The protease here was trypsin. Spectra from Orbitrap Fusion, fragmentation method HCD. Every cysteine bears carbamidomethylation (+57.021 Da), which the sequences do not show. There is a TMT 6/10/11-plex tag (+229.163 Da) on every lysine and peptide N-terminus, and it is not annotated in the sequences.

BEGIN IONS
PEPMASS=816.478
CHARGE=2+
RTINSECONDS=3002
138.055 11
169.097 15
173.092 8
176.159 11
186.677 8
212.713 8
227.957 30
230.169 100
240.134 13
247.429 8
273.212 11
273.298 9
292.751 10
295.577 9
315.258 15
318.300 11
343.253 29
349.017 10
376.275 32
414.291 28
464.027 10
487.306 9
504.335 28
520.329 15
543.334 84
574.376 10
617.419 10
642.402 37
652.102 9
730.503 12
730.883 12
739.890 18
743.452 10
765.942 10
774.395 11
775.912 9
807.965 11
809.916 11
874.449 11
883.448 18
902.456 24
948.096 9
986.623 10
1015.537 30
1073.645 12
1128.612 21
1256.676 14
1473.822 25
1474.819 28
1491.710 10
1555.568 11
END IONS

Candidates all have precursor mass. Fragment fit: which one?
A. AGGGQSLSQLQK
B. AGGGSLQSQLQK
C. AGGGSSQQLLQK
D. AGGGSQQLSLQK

C

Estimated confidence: confident, 99%
Identified fragments: 230.17 [tag ion]; 273.21 [a1]; 376.28 [y1]; 487.31 [y2-NH3]; 504.34 [y2]; 617.42 [y3]; 730.50 [y4]; 774.40 [b7]; 807.97 [prec-NH3 2+]; 902.46 [b8]; 986.62 [y6]; 1015.54 [b9]; 1073.65 [y7]; 1128.61 [b10]; 1256.68 [b11]